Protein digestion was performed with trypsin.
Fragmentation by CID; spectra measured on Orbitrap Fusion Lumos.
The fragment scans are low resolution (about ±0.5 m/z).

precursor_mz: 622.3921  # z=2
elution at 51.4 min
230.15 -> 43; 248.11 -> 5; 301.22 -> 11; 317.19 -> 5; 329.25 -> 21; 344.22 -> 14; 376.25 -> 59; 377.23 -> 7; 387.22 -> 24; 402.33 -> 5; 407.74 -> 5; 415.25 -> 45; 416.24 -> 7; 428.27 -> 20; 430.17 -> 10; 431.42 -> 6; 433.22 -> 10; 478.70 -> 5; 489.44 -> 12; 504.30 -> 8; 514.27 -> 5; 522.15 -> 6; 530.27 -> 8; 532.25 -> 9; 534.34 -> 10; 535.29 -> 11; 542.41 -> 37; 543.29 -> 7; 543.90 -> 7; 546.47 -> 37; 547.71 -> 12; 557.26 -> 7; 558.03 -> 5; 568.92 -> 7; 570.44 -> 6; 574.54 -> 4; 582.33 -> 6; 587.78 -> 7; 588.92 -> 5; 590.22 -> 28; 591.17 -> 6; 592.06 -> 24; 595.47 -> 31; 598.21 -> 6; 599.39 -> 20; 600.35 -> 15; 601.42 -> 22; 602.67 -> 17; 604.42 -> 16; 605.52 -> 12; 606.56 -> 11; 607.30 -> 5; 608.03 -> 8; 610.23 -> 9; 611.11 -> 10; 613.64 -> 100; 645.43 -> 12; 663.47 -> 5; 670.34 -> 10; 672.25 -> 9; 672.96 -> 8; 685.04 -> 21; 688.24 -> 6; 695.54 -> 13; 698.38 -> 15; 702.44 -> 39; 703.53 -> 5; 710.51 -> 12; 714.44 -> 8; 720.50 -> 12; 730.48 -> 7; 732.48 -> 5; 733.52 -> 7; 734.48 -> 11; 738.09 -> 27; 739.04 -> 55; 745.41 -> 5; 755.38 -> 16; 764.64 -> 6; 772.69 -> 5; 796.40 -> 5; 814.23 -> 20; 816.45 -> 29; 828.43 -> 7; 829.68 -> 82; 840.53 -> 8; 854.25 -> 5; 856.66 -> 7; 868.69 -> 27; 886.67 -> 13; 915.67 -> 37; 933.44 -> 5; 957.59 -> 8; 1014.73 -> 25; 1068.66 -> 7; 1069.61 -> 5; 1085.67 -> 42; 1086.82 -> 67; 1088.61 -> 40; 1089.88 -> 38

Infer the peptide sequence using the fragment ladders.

The precursor ion at m/z 622.3921 carries charge 2+, so its neutral mass is 1242.770 Da.

For the y series, read from the C-terminus and start from water plus a proton (19.018):
y1 376.25: +357.23 = K(+229.16)
y2 489.44: +113.19 = L/I
y3 546.47: +57.03 = G
y4 645.43: +98.96 = V
y5 732.48: +87.05 = S
y6 829.68: +97.20 = P
y ion 957.59: +127.91 = maybe Q, or A + G; order not shown
MH+ exceeds the last y ion by 286.19, corresponding to G with the terminal +229.16

b-ion ladder, read starting at the N-terminus, from a single proton (1.007):
b ion 344.22: +343.21 = perhaps N, or G + G, after taking off the terminal +229.16
b ion 415.25: +71.03 = A
b ion 599.39: +184.14 = maybe A + L/I, or P + S; order not shown
b ion 698.38: +98.99 = V
b ion 755.38: +57.00 = G
b ion 868.69: +113.31 = L/I
What remains between the final b ion and the whole peptide (MH+, less water)? 357.08 = K(+229.16)

Between the cleavages of b 344.22 and y 957.59, by the precursor mass: 57.03 = G

Match = (tmt)-GGAPSVGIK(tmt), mass (calc.) = 1242.770 Da. The mass differences alone cannot distinguish L from I.

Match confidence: almost certain, 99%
Ion assignments:
ion	m/z
b2	344.22
y1	376.25
y1 13C	377.23
a3	387.22
b3	415.25
b3 13C	416.24
y2	489.44
y3	546.47
b5	599.39
prec-18^2+	613.64
y4	645.43
b6	698.38
y5	732.48
b7	755.38
y6	829.68
b8	868.69
y8	957.59